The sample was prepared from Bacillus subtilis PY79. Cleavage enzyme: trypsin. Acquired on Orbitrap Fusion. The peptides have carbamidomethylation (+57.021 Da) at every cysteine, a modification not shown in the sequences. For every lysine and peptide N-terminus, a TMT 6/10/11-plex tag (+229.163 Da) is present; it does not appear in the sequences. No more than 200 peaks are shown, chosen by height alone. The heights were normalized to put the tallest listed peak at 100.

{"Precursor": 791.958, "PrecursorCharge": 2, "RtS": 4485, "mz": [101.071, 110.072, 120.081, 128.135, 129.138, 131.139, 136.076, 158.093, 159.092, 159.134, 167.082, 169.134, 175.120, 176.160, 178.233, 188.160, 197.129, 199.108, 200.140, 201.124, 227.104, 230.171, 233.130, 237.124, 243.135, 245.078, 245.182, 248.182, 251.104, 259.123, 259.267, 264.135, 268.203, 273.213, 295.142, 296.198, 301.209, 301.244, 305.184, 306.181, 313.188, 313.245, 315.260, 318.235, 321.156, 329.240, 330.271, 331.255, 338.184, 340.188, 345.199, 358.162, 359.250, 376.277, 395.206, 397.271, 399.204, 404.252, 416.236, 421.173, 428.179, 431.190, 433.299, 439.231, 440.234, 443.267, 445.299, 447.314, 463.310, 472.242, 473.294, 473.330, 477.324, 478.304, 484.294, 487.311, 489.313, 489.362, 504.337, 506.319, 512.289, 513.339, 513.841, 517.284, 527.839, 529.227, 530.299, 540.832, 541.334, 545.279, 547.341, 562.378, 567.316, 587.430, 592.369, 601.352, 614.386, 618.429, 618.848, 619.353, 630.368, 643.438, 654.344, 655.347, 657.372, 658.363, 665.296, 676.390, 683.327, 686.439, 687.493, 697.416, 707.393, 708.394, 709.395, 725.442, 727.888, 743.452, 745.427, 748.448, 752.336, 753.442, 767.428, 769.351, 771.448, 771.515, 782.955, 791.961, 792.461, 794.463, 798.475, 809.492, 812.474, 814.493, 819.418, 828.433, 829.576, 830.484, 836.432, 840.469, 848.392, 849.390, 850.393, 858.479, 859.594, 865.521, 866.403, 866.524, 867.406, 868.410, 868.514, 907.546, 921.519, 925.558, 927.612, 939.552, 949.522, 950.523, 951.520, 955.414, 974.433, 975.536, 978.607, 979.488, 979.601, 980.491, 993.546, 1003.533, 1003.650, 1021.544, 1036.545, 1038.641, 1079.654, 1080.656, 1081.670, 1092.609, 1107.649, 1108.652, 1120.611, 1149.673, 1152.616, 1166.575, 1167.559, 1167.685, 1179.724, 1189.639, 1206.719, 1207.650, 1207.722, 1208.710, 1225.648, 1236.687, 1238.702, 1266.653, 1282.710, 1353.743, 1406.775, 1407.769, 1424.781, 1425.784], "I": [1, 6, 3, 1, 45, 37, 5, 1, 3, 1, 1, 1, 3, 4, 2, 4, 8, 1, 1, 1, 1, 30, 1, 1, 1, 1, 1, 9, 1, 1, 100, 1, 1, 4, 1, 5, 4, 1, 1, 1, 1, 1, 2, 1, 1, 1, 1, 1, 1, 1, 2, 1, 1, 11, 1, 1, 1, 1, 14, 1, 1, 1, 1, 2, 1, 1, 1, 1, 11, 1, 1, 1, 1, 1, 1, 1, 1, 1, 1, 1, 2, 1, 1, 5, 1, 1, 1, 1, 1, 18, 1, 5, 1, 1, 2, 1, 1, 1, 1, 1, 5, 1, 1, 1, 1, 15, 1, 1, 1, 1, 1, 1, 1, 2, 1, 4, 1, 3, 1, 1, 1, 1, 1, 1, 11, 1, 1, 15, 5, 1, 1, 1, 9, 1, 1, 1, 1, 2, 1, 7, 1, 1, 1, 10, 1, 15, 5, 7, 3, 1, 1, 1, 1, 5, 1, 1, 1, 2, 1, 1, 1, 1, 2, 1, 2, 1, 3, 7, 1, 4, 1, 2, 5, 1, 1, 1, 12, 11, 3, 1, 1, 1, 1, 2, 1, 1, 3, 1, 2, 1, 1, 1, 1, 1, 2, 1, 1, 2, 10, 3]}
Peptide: ADELLSYVSK
Confidence in the match: high, 99%
Modified residues: only the fixed ones; Backbone bonds with an ion: 9 of 9; From protein: L-asparaginase 1 (ansA, P26900); Taxon: Bacillus subtilis; Observed mass: 1581.901 Da; Residues the ladder does not order: none
Labelled peaks: 129.138 reporter ion; 131.139 reporter ion; 230.171 whole tag; 545.279 b3; 658.363 b4; 791.961 parent^2; 416.236 b2; 771.448 b5; 463.310 y2; 376.277 y1; 858.479 b6; 812.474 y5; 840.469 b6-H2O; 1003.533 b7-H2O; 136.076 imm. Y; 562.378 y3; 925.558 y6; 630.368 a4; 792.461 parent^2 M+1; 517.284 a3; 725.442 y4; 1021.544 b7; 273.213 a1; 301.209 b1; 1120.611 b8; 993.546 a7; 743.452 a5; 1038.641 y7; 1282.710 y9; 1167.685 y8; 830.484 a6; 782.955 parent-H2O^2; 1207.650 b9; 128.135 reporter ion; 358.162 int(DEL); 794.463 y5-H2O; 1189.639 b9-H2O; 1149.673 y8-H2O; 907.546 y6-H2O; 359.250 y1-NH3; 445.299 y2-H2O; 753.442 b5-H2O